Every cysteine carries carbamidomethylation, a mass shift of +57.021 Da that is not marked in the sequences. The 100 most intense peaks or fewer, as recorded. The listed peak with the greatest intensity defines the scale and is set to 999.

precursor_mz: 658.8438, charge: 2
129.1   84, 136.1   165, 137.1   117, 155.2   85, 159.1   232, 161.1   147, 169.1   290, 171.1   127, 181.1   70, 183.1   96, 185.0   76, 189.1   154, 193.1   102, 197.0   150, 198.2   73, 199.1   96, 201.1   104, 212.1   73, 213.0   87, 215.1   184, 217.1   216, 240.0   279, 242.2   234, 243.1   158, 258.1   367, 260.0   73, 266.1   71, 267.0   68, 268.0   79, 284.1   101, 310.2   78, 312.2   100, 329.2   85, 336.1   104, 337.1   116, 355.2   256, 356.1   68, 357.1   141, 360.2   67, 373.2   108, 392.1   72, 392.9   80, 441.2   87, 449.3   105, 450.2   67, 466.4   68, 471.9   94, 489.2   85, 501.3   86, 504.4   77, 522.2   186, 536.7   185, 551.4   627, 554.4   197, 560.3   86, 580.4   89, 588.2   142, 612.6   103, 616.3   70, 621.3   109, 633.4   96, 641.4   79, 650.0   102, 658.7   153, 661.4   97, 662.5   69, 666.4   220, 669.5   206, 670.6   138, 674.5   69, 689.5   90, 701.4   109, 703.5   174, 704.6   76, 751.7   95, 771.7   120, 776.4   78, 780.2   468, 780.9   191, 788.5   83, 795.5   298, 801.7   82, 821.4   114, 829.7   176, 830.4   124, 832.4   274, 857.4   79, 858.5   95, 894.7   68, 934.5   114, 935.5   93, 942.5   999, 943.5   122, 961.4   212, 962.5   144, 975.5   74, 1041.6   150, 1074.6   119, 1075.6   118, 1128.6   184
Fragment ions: 942.5 is y8 | 551.4 is y5 | 258.1 is b3-H2O | 795.5 is y7 | 355.2 is y3 | 242.2 is y2 | 666.4 is y6 | 522.2 is b5 | 1128.6 is y10 | 189.1 is b2 | 1041.6 is y9 | 161.1 is a2 | 357.1 is b4-H2O | 171.1 is b2-H2O | 943.5 is y8 isotope | 650.0 is prec-H2O++ | 471.9 is y8++ | 155.2 is y1 | 356.1 is y3 isotope
Call: TSSVFEDPVISK[Label:13C(6)15N(2)], secure, 99%
Chemical formula: C52[13C]6H93N11[15N]2O21 | Monoisotopic mass: 1315.6751 Da | Precursor neutral mass: 1315.673 Da

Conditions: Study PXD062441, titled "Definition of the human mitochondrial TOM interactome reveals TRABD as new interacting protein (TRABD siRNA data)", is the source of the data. Origin (species): Homo sapiens. Conditions of this sample: strain: HEK293 Flp-In T-REx; material: whole cell lysate; medium: SILAC DMEM high glucose with 10% dialyzed FBS; time: 72 h after siRNA transfection; silac mix: TRABD siRNA versus non-targeting siRNA. Proteins were cut into peptides with trypsin. Spectra were recorded on Orbitrap Ascend using HCD fragmentation. Fragments were measured at unit resolution, so match them within 0.5 m/z.